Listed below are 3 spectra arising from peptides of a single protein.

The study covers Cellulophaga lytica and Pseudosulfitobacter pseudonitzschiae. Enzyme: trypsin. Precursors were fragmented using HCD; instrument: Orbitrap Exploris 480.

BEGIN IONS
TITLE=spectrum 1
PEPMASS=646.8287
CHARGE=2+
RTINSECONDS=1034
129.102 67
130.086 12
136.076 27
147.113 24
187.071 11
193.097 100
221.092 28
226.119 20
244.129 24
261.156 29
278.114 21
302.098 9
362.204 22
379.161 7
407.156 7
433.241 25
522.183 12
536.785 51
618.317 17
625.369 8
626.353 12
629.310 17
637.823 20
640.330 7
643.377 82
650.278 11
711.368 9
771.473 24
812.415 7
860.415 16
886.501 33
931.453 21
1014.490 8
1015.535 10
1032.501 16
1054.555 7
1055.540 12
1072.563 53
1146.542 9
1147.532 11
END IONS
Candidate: GYGEDKPIATNK, 0.99
Peaks accounted for:
y1-H2O: 129.102
y1-NH3: 130.086
immonium Y: 136.076
y1: 147.113
internal GE: 187.071
a2: 193.097
b2: 221.092
y2-NH3: 244.129
y2: 261.156
b3: 278.114
internal GED: 302.098
y3: 362.204
a4: 379.161
b4: 407.156
y4: 433.241
b5: 522.183
y10^2: 536.785
y11^2: 618.317
y6-H2O: 625.369
y6-NH3: 626.353
parent-H2O^2: 637.823
y6: 643.377
b6: 650.278
y7: 771.473
b8: 860.415
y8: 886.501
b9: 931.453
b10-H2O: 1014.490
y9: 1015.535
b10: 1032.501
y10-H2O: 1054.555
y10-NH3: 1055.540
y10: 1072.563
b11: 1146.542

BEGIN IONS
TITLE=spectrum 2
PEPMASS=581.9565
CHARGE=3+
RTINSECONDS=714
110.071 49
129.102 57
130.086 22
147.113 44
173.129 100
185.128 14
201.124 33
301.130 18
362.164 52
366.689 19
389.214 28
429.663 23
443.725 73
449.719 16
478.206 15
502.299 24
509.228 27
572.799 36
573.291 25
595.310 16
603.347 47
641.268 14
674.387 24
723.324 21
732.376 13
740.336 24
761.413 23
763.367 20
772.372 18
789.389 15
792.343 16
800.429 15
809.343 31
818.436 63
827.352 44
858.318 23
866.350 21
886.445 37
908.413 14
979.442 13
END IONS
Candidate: TVEGHTDSVGSATLNQK, 0.99
Peaks accounted for:
immonium H: 110.071
y1-H2O: 129.102
y1-NH3: 130.086
y1: 147.113
a2: 173.129
b2: 201.124
y3: 389.214
y4: 502.299
y5: 603.347
y6: 674.387
y7: 761.413
y15-H2O^2: 763.367
y15^2: 772.372
y8-H2O: 800.429
b8-H2O: 809.343
y8: 818.436
b8: 827.352
b9-H2O: 908.413

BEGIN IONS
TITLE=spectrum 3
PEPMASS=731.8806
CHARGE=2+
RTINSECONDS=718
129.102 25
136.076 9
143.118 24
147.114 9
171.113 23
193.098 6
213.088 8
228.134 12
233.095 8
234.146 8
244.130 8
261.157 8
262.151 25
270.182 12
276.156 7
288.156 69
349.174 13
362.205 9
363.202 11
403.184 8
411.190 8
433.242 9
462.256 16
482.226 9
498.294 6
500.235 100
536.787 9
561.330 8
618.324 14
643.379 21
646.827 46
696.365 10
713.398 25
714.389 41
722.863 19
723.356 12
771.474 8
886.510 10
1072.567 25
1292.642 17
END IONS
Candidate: AVGYGEDKPIATNK, 0.99
Peaks accounted for:
y1-H2O: 129.102
immonium Y: 136.076
a2: 143.118
y1: 147.114
b2: 171.113
b3: 228.134
y2-NH3: 244.130
y2: 261.157
y3: 362.205
y4: 433.242
y10^2: 536.787
y11^2: 618.324
y6: 643.379
y12^2: 646.827
y13^2: 696.365
y7: 771.474
y8: 886.510
y10: 1072.567
y12: 1292.642

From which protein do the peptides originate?
OmpA/MotB domain protein (Celly_1243, F0RGP2, Cellulophaga lytica).

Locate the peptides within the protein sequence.
TVEGHTDSVGSATLNQK (381-397), AVGYGEDKPIATNK (422-435), GYGEDKPIATNK (424-435).

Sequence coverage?
31 of 452 amino acid residues (7%).